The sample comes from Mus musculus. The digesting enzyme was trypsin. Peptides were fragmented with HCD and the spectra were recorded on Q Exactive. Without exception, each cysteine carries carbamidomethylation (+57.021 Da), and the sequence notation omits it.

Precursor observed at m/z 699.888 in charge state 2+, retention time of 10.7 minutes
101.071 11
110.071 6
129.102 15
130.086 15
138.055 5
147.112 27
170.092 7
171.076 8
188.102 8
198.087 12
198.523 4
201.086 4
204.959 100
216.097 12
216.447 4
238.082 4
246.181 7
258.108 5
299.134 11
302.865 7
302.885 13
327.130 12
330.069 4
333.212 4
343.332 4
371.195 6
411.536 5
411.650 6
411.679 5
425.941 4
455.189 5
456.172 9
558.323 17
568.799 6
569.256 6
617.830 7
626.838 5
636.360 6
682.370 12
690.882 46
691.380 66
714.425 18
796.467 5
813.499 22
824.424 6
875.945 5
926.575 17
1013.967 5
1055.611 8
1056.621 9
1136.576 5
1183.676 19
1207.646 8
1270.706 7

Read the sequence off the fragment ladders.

Precursor at m/z 699.888 and 2+, hence neutral mass 1397.761 Da.

y series (read from the C-terminus; start 19.018, water plus a proton):
y1 147.112: +128.094 = K
y2 246.181: +99.069 = V
y3 333.212: +87.031 = S
y(n) 558.323: +225.111 = maybe P + Q; order not shown
y(n) 714.425: +156.102 = R
y(n) 813.499: +99.074 = V
y(n) 926.575: +113.076 = L/I
y(n) 1055.611: +129.036 = E
y(n) 1183.676: +128.065 = maybe Q, or A + G; order not shown
y(n) 1270.706: +87.030 = S
Remaining mass between the last y ion and MH+: 128.06 = Q

The steps fix QS<128.065>ELVR<225.111>SVK, where a mass stands for residues that they leave open. L stands for leucine or isoleucine, which have the same mass.

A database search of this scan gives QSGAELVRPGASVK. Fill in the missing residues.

128.065 = GA (calculated 128.059)
225.111 = PGA (calculated 225.111)
The whole peptide comes to 1397.763 Da, against 1397.761 measured.

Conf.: 99%
Peak labels:
y1: 147.112
y2: 246.181
y3: 333.212
y6: 558.323
y7: 714.425
y8: 813.499
y9: 926.575
y10: 1055.611
y12: 1183.676
y13: 1270.706
b2: 216.097
b13^2: 626.838
y1-18: 129.102
y1-17: 130.086
y8-17: 796.467
b2-18: 198.087
b4-17: 327.130
b5-18: 455.189
b5-17: 456.172
b6-17: 569.256
b8-17: 824.424
b12-17: 1136.576
b13-18^2: 617.830
a1: 101.071
a2: 188.102
prec-18^2: 690.882
prec-17^2: 691.380
int AE: 201.086
int GAE: 258.108
y10 M+1: 1056.621